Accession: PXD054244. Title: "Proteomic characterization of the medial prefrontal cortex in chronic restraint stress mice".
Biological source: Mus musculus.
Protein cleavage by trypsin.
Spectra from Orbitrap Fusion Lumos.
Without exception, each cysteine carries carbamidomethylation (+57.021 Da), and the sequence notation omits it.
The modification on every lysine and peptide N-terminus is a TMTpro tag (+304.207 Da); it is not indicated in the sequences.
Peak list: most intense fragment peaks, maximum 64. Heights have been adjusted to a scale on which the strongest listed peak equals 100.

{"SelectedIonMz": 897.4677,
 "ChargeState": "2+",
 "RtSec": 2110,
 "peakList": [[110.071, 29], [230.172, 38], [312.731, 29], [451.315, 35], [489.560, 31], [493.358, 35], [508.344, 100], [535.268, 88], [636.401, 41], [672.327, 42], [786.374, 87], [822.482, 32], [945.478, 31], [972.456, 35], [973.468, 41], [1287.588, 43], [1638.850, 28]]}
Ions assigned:
- imm(H), 110.071
- y1, 451.315
- y2, 508.344
- b2, 535.268
- y3, 636.401
- b3, 672.327
- b4, 786.374
- y4, 822.482
- b5, 972.456
- b5 13C, 973.468
Top candidate: DDHNWWQGK
Confidence: 99%
Competing matches: n/a
PTMs: only the fixed ones
Error: +3.7 ppm
Organism: Mus musculus
Measured neutral mass: 1792.921 Da
Residues whose order the peaks leave open: D1-D2